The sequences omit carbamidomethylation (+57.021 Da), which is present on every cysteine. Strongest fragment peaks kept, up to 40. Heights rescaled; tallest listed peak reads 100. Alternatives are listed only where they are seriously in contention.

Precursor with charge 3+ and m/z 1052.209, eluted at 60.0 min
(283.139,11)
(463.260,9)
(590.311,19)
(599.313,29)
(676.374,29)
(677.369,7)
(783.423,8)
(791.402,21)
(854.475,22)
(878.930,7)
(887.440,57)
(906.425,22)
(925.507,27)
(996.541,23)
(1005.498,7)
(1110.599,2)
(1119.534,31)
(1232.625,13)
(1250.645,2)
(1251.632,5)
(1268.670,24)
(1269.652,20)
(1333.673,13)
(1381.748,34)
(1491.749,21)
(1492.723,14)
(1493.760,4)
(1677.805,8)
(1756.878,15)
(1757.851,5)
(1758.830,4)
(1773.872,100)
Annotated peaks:
* 676.374 = y7
* 791.402 = y8 +D
* 906.425 = y9 +D
* 1005.498 = y10 +V
* 1119.534 = y11 +N
* 1232.625 = y12 +I
* 1333.673 = y13 +T
* 1491.749 = y15 +GT
* 1773.872 = y18 +PGQ
* 887.440 = y18^2+
* 854.475 = b9
* 925.507 = b10 +A
* 463.260 = b10^2+
* 996.541 = b11 +A
* 1110.599 = b12 +N
* 599.313 = b13^2+ +S
* 1268.670 = b14 +A
* 1381.748 = b15 +I
* 878.930 = y18-NH3^2+
* 590.311 = b13-H2O^2+
* 1250.645 = b14-H2O
* 1251.632 = b14-NH3
* 283.139 = PGQ internal
Candidate: KALAAQEAAAANSAIPGQGTTINVDDTSGGAKR
Confidence: 99%
Other candidates: none
PTMs: none
Elemental formula: C130H220N42O49
Monoisotopic mass: 3153.6014 Da
Explained intensity: 86%
Bonds covered: 15 of 32
Protein match: Ras-related protein RABA2c (RABA2C, Q96283)
Location: 180-212

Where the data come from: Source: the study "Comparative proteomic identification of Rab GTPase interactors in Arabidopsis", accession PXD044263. Sampled organism(s): Arabidopsis thaliana. Conditions of this sample: strain: Col-0; material: roots; treatment: naphthyl acetic acid; dose: 5 µM; time: 3 days after treatment (17 days growth); medium: 0.3x Murashige and Skoog, 1% sucrose, liquid; extract: anti-GFP co-immunoprecipitation of crosslinked microsomes. Digestion enzyme: trypsin. Instrument | Q Exactive.